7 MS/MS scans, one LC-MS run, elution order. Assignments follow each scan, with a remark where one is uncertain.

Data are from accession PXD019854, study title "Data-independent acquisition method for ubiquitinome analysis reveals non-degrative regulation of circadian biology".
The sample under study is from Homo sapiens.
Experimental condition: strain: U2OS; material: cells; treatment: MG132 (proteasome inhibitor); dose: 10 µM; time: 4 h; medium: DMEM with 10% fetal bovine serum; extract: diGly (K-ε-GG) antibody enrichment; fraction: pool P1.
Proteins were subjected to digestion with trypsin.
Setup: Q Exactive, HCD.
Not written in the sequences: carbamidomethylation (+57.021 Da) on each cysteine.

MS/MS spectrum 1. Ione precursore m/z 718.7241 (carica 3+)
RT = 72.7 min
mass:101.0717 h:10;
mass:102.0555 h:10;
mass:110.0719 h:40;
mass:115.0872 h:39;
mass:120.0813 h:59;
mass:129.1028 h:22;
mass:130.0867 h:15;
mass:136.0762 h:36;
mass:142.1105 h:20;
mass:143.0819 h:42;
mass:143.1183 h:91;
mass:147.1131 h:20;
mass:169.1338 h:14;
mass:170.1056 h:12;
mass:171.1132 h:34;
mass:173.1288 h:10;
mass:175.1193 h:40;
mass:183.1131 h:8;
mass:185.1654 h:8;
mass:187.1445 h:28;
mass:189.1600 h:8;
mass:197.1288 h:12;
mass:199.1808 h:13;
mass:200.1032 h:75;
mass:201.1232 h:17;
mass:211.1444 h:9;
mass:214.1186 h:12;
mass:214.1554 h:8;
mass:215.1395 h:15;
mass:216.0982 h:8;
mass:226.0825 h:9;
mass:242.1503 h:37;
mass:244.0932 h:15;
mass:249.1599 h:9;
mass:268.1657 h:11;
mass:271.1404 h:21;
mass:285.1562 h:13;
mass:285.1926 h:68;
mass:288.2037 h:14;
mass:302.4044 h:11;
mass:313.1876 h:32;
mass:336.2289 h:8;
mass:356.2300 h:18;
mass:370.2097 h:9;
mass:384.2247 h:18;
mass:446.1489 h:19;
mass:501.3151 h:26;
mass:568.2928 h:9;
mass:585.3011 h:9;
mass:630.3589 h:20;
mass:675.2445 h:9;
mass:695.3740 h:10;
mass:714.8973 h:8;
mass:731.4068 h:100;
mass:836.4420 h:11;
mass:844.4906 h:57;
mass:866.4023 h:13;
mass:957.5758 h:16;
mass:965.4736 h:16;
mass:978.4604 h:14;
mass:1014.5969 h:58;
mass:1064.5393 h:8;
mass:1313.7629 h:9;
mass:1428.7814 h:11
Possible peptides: {"AAGIAVNEN[+0.9840]GK[+114.0429]GLITENVIR": 0.90}
Chemical formula: C91H156N28O32
Residues whose order the peaks leave open: N7-E8, G10-K11, N17-V18
Fragment assignments:
ion	m/z
E immonium	102.06
a2	115.09
b2	143.08
y1	175.12
b3	200.10
int AGI	242.15
int AVN	285.16
a4	285.19
y2	288.20
b4	313.19
a5	356.23
b5	384.22
y4	501.32
y5	630.36
y12(2+)	714.90
y6	731.41
y14(2+)	836.44
y7	844.49
y8	957.58
y9	1014.60
y11	1313.76
y12	1428.78

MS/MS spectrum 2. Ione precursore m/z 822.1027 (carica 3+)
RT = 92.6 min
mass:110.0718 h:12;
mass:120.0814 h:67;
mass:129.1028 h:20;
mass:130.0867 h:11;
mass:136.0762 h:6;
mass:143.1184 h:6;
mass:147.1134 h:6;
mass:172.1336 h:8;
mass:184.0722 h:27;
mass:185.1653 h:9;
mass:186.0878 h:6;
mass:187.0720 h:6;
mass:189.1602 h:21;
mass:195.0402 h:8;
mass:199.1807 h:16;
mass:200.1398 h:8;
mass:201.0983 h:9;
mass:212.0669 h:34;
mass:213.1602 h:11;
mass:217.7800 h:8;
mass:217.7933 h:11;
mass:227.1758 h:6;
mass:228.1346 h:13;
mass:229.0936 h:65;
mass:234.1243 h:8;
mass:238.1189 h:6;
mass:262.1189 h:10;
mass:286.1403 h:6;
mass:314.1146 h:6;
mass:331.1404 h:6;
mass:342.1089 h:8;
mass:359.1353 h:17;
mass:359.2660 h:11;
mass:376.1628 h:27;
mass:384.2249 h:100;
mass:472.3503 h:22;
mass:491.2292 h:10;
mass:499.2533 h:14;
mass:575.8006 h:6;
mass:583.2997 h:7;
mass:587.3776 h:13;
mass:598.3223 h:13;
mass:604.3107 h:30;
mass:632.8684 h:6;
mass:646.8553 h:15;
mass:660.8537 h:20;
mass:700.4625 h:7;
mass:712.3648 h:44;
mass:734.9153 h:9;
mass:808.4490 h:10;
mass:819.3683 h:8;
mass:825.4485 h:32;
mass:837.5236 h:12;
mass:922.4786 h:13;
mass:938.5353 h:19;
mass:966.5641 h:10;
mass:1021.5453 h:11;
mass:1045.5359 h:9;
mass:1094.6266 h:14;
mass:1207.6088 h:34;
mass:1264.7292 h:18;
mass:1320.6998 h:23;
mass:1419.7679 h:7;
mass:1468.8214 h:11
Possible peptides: {"FALNHPELVEGLVLINVDP[+15.9949]CAK": 0.40}
Fragment assignments:
ion	m/z
H immonium	110.07
F immonium	120.08
y1-18	129.10
y1-17	130.09
y1	147.11
y2-18	200.14
int VEG	286.14
y4	491.23
b10(2+)	575.80
b5	583.30
b11(2+)	604.31
b12(2+)	660.85
y7	819.37
b8	922.48
b9	1021.55
y9	1045.54
b11	1207.61
b12	1320.70
b13	1419.77

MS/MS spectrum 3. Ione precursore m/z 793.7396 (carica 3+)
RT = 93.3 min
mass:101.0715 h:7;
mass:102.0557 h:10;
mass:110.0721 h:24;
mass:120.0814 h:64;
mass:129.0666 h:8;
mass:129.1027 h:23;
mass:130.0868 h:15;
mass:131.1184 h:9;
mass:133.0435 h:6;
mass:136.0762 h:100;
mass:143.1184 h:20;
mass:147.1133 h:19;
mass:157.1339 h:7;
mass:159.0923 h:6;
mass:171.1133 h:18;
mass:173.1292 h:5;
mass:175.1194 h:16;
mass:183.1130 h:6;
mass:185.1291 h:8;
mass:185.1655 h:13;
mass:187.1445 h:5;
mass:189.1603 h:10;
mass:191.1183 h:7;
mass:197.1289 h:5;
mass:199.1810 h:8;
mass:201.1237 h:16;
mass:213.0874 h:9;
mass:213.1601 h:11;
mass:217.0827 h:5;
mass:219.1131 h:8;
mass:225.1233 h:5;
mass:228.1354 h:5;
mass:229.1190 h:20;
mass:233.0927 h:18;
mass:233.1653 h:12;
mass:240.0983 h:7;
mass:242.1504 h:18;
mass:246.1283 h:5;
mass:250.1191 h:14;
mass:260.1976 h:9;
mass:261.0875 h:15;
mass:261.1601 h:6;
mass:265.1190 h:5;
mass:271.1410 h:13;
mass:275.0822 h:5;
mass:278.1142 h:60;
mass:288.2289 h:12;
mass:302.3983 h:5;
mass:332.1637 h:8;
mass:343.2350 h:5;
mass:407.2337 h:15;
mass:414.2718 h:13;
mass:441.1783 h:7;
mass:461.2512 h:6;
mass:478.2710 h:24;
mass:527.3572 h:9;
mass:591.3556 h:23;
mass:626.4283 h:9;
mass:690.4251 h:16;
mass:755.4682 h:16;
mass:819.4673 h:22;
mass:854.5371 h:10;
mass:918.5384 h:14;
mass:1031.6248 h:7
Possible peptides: {"YNYTSEEK[+114.0429]FALVEVIAM[+15.9949]IK selected as M+1": 0.99}
Chemical formula: C108H168N24O34S
Residues whose order the peaks leave open: Y1-N2, T4-A10
Fragment assignments:
ion	m/z
E immonium	102.06
F immonium	120.08
y1-18	129.10
y1-17	130.09
Y immonium	136.08
y1	147.11
int AL-28	157.13
int AL	185.13
int LV-28	185.17
int FA-28	191.12
int VE-28	201.12
int LV	213.16
int SE	217.08
int FA	219.11
int VE	229.12
a2	250.12
y2	260.20
b2-17	261.09
int YT	265.12
b2	278.11
int IAM[+15.9949]	332.16
y3-64	343.24
y3	407.23
y4-64	414.27
b3	441.18
int K[+114.0429]FA	461.25
y4	478.27
y5-64	527.36
y5	591.36
y6-64	626.43
y6	690.43
y7-64	755.47
y7	819.47
y8-64	854.54
y8	918.54
y9	1031.62

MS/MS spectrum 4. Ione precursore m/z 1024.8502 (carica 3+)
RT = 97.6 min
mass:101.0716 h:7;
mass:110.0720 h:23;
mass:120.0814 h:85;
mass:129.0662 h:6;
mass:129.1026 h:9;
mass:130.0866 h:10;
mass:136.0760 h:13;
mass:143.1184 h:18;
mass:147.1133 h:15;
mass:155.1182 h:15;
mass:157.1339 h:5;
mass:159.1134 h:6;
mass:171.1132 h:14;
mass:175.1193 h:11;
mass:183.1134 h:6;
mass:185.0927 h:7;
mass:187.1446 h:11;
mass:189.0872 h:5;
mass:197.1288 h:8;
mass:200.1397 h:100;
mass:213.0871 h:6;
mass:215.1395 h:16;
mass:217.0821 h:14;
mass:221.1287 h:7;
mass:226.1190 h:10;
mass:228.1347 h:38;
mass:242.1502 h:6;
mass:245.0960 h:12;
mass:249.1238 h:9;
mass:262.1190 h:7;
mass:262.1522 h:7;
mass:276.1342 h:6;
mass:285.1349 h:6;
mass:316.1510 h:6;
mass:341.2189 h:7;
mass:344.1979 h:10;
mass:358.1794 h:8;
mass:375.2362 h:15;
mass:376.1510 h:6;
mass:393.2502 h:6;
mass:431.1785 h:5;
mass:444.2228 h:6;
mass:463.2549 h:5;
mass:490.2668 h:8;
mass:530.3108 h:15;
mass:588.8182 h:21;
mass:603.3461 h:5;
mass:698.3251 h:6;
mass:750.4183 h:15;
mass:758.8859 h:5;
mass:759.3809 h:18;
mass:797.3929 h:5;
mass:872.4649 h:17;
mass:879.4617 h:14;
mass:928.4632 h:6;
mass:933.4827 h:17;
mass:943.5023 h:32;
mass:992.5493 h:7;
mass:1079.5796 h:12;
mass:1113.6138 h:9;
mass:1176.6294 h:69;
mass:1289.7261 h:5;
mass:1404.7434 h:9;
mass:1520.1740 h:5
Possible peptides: {"LTFTSNK[+114.0429]GGNAFSEVDLPSLEFLDLSR selected as M+1": 0.90, "LTFTSNK[+114.0429]GGN[+0.9840]AFSEVDLPSLEFLDLSR": 0.05}
The extra dalton could be deamidation or an isotope peak.
Chemical formula: C136H211N35O46
Residues whose order the peaks leave open: L1-T2, F3-T4, S5-V15
Fragment assignments (best match):
ion	m/z
F immonium	120.08
y1	175.12
a2	187.14
b2-18	197.13
b2	215.14
y2	262.15
int SEV	316.15
b3-18	344.20
y3	375.24
int SEVD	431.18
int SNK[+114.0429]	444.22
b4	463.25
y4	490.27
y10(2+)	588.82
y5	603.35
y6	750.42
y7	879.46
y8	992.55
y9	1079.58
y10	1176.63
y11	1289.73
y12	1404.74

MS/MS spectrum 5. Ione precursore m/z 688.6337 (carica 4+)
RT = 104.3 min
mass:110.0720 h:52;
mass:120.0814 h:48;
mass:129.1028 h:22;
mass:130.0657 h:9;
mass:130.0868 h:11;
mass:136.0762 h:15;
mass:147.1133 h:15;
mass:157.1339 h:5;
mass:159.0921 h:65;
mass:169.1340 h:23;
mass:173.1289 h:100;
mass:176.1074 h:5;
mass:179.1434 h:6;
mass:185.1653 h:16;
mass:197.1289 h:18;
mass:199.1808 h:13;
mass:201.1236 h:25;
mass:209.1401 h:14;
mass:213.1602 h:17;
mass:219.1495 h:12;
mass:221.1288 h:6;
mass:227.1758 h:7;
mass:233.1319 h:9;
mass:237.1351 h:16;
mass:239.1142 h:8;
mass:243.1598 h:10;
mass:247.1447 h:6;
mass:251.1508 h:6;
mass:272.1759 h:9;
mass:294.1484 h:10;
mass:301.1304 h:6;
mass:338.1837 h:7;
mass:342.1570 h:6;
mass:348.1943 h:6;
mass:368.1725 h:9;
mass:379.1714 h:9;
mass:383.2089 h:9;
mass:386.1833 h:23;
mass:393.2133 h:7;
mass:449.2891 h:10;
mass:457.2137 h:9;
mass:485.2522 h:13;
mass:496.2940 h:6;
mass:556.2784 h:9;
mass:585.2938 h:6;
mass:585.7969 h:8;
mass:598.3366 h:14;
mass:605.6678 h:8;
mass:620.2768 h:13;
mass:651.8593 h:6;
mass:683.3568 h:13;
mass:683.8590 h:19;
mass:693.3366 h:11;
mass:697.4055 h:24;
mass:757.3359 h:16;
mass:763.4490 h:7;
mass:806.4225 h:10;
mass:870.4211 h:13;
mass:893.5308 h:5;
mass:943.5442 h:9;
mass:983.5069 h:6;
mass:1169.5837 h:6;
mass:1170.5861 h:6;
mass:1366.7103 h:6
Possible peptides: {"K[+114.0429]SIFVFTHVLVPVWIIHYYM[+15.9949]K selected as M+1": 0.90}
Chemical formula: C136H200N30O29S
Residues whose order the peaks leave open: K1-V11, P12-V13
Fragment assignments:
ion	m/z
H immonium	110.07
F immonium	120.08
y1-18	129.10
y1-17	130.09
Y immonium	136.08
y1	147.11
W immonium	159.09
y2	294.15
int THV	338.18
int SIF	348.19
int FTH-18	368.17
y5(2+)	379.17
int PVW	383.21
int FTH	386.18
y3-64	393.21
int HVLV	449.29
y3	457.21
int VFTH	485.25
int PVWI	496.29
y4-64	556.28
y8(2+)	585.29
y8(2+) iso1	585.80
y4	620.28
y10(2+)	683.36
y10(2+) iso1	683.86
y5-64	693.34
y5	757.34
y6-64	806.42
y6	870.42
y7	983.51
y8	1169.58
y8 iso1	1170.59

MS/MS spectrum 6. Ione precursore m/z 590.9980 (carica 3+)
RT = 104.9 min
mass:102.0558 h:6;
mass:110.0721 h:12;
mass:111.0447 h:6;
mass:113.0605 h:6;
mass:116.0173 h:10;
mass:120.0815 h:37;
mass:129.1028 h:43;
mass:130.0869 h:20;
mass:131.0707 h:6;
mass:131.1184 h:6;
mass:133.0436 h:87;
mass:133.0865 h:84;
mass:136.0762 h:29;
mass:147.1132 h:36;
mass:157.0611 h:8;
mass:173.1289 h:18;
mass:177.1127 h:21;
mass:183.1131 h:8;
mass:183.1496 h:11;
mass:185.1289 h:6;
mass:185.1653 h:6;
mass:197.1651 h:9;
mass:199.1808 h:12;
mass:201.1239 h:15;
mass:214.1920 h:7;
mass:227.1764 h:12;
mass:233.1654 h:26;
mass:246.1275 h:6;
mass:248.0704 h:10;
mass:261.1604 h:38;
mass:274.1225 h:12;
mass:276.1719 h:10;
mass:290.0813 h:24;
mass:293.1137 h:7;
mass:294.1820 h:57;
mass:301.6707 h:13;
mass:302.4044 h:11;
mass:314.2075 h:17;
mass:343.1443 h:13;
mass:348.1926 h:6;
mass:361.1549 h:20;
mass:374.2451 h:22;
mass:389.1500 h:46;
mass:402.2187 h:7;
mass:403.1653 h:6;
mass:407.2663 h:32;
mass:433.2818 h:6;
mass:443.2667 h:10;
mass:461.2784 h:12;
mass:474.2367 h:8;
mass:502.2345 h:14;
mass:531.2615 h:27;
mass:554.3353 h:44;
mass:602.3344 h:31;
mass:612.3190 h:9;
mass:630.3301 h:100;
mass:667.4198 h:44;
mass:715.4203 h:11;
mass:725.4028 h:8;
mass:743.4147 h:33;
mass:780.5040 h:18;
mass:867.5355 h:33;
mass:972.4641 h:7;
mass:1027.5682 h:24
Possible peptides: {"KICEVICSLLFLFK selected as M+1": 0.99}
Chemical formula: C83H136N18O20S2
Residues whose order the peaks leave open: K1-C3
Fragment assignments:
ion	m/z
E immonium	102.06
F immonium	120.08
y1-18	129.10
y1-17	130.09
C(cam) immonium	133.04
y1	147.11
int SL-28	173.13
int SL-18	183.11
int LL-28	199.18
int SL	201.12
a2	214.19
int LL	227.18
int LF-28	233.17
int IC-28	246.13
int CS	248.07
int LF	261.16
int IC	274.12
y2-18	276.17
int CE	290.08
y2	294.18
int SLL	314.21
int ICS-18	343.14
int ICS	361.15
int LLF	374.25
int CEV	389.15
b3	402.22
int ICE	403.17
y3	407.27
int SLLF	461.28
int ICSL	474.24
int ICEV	502.23
b4	531.26
y4	554.34
a5	602.33
b5-18	612.32
b5	630.33
y5	667.42
a6	715.42
b6-18	725.40
b6	743.41
y6	780.50
y7	867.54
b8-18	972.46
y8	1027.57

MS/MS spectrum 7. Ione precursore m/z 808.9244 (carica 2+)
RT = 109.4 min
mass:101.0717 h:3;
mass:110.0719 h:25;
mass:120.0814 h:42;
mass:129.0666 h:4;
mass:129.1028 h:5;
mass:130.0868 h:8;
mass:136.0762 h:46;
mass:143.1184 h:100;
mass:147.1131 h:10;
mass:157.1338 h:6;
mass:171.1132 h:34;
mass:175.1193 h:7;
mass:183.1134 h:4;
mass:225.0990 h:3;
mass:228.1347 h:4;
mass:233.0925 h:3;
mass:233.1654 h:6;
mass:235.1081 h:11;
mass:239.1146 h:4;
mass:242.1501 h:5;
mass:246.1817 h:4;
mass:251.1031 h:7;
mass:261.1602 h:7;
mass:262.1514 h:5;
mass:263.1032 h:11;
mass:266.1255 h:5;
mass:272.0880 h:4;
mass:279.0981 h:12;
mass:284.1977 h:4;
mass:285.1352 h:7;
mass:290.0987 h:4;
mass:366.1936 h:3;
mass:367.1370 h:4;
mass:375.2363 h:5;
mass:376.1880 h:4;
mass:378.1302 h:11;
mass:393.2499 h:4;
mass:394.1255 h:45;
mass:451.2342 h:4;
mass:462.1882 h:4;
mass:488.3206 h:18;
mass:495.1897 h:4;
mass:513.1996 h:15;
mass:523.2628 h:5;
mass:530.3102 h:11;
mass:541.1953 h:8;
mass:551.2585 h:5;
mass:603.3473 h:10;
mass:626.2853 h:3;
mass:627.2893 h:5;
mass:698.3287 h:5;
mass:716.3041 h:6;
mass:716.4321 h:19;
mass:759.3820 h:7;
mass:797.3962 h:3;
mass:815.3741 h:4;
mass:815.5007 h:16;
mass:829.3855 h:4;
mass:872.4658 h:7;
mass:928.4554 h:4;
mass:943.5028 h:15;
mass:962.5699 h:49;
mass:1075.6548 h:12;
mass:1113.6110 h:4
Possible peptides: {"YDDFIFVLDIISR selected as M+1": 0.99}
Chemical formula: C77H114N16O22
Residues whose order the peaks leave open: Y1-D2
Fragment assignments:
ion	m/z
F immonium	120.08
Y immonium	136.08
y1	175.12
int FI-28	233.17
int DF-28	235.11
a2	251.10
int FI	261.16
y2	262.15
int DF	263.10
b2	279.10
y3	375.24
int DFI	376.19
int DDF	378.13
b3	394.13
y4	488.32
a4	513.20
b4	541.20
y5	603.35
y6	716.43
y7	815.50
y8	962.57
y9	1075.65